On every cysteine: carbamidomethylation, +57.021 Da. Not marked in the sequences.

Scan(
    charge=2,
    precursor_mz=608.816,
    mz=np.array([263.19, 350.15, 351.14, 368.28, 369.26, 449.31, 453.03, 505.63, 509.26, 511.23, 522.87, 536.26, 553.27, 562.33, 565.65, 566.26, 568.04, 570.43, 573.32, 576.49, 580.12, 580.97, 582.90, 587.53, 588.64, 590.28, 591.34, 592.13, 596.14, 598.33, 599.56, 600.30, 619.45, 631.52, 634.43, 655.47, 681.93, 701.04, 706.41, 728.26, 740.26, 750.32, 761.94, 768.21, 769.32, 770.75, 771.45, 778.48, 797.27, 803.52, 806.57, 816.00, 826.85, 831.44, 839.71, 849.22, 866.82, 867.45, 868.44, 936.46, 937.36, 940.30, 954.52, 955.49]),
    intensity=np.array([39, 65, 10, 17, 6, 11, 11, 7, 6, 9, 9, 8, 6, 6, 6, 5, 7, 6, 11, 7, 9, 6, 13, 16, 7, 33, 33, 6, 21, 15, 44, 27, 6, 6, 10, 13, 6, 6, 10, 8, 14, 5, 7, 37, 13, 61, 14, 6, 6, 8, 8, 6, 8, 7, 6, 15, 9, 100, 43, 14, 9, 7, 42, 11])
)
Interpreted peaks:
867.45	b8
350.15	y3
599.56	p-H2O²⁺
868.44	b8 isotope
954.52	b9
263.19	y2
598.33	b5
936.46	b9-H2O
655.47	b6
449.31	y4
955.49	b9 isotope
706.41	y7
351.14	y3 isotope
511.23	b4
937.36	b9-H2O isotope
562.33	y5
619.45	y6
750.32	b7-H2O
Candidates, best first: {"IYYASGIVSPF": "almost certain"}
Share of listed intensity explained: 45%
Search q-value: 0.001
Protein match: DUF2470 domain-containing protein (KP509_19G075100, A0A8T2SPV9)
Precursor neutral mass: 1215.617 Da
Termini: one end was not made by the enzyme

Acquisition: The sample was prepared from Ceratopteris richardii. Sample details: run type: fraction series; material: frond extract; extract: native extract, size exclusion chromatography. For digestion, trypsin was used. Measurements were performed with Orbitrap Fusion as the instrument. Expect fragment mass errors of up to 0.5 m/z.